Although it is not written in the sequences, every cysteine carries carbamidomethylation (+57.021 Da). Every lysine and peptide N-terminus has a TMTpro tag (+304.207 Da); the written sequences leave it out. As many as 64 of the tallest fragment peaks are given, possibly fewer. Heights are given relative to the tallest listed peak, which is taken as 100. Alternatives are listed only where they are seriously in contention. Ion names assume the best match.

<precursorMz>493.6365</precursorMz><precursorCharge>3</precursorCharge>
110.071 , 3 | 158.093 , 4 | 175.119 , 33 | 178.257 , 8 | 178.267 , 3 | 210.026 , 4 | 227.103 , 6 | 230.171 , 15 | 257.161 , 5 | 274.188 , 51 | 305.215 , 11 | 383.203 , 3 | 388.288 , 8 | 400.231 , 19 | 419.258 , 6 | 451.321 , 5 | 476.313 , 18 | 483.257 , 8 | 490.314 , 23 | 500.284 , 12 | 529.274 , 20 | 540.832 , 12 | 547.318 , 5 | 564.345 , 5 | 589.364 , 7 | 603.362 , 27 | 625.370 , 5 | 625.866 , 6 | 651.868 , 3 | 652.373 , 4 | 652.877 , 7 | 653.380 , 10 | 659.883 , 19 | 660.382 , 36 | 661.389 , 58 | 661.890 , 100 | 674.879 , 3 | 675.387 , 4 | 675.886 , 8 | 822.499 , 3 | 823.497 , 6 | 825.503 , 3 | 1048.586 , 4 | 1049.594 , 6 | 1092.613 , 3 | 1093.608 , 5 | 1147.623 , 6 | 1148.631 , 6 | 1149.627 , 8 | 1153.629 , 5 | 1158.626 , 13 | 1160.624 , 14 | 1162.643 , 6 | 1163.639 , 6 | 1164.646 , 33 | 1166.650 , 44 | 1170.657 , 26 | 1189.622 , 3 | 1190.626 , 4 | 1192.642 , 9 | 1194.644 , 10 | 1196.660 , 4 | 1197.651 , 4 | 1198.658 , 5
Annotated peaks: 158.093 = y1-NH3+, 175.119 = y1+, 257.161 = y2-NH3+, 274.188 = y2+, 305.215 = tag ion, 419.258 = b1+, 483.257 = y4-NH3+, 490.314 = b3++, 500.284 = y4+, 547.318 = b2+, 603.362 = b5++
Leading candidate: NQKPEVR
Estimated probability: 98%
Mass error: +1.0 ppm
Intensity explained: 23%
Cleavages seen: 5 of 6
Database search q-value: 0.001
Organism: Mus musculus

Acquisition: Sample origin: Mus musculus. Conditions of this sample: material: heart. Proteolysis was carried out with trypsin. Setup: Orbitrap Fusion Lumos, HCD.